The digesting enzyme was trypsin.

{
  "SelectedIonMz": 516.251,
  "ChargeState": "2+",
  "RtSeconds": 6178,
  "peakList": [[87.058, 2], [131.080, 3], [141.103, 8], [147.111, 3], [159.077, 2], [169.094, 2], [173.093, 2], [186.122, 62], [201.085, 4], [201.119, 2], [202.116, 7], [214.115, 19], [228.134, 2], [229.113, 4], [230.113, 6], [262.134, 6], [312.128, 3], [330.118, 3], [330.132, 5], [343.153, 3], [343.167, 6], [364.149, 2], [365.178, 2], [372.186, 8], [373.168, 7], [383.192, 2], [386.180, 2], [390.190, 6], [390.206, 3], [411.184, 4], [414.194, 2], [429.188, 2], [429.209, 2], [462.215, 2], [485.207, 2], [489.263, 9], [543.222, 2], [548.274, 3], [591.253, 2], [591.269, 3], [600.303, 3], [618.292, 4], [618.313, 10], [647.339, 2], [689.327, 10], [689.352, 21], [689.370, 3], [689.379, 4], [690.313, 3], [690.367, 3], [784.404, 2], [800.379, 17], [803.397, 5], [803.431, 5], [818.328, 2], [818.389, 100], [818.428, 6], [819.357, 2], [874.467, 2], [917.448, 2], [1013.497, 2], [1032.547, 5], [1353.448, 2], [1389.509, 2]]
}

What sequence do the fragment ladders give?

The precursor appears at m/z 516.251 with charge 2+; its neutral mass is 1030.487 Da.

Take water plus a proton (19.018) as the start and read the y series from the C-terminus:
y1 147.111: +128.093 = K
y3 390.206: +243.095 = a gap, perhaps D + Q, or E + N, or G + W
y4 489.263: +99.057 = V
y5 618.313: +129.050 = E
y6 689.352: +71.039 = A
y7 818.389: +129.037 = E
y8 917.448: +99.059 = V
Remainder from the last y ion to MH+: 114.05 = G with the terminal +57.02

The b ladder begins at 1.007 (a proton) and is read from the N-terminus:
b2 214.115: +213.108 = a gap, perhaps G + R, or N + V
b3 343.167: +129.052 = E
b4 414.194: +71.027 = A

So far the sequence reads (cam)-GVEAEV<243.095>K, with masses in place of the unread parts.

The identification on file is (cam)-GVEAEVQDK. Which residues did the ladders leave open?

QD weighs 243.086, for the gap of 243.095.
Whole peptide: calculated 1030.493 Da, measured 1030.487.

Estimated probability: 0.85
Identified fragments: 818.39 [y7] | 186.12 [a2] | 689.35 [y6] | 214.12 [b2] | 800.38 [y7-H2O] | 618.31 [y5] | 489.26 [y4] | 372.19 [y3-H2O] | 373.17 [y3-NH3] | 343.17 [b3] | 201.09 [int(EA)] | 390.21 [y3] | 600.30 [y5-H2O] | 147.11 [y1] | 228.13 [int(VQ)] | 414.19 [b4] | 173.09 [int(EA-CO)] | 917.45 [y8]